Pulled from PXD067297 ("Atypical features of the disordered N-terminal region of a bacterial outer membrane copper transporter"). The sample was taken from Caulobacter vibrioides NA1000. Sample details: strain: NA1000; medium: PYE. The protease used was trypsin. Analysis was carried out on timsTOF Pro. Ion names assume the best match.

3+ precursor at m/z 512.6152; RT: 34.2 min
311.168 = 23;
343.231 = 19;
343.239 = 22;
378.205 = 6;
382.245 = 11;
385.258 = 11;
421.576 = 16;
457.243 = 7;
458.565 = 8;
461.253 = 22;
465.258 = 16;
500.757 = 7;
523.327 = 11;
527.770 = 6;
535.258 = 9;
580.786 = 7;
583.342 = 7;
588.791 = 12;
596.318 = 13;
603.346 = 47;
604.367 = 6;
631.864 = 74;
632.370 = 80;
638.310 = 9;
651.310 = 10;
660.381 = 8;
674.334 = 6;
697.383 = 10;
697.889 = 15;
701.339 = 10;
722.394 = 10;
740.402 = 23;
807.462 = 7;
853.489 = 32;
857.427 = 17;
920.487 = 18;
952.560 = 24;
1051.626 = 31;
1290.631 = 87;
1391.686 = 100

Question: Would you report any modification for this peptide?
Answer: No, none to report.

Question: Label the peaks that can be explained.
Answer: 311.17 is internal-PNV; 343.23 is y3+; 421.58 is y11+++; 457.24 is internal-PYPV; 465.26 is y12+++; 583.34 is y10++; 588.79 is b11-NH3++; 603.35 is y5+; 631.86 is y11++; 632.37 is y11++ iso1; 660.38 is internal-PNVVLH; 697.38 is y12++; 697.89 is y12++ iso1; 740.40 is y6+; 853.49 is y7+; 952.56 is y8+; 1051.63 is y9+

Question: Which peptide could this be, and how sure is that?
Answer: AAMPNVVLHPYPVK
Estimated probability: 99%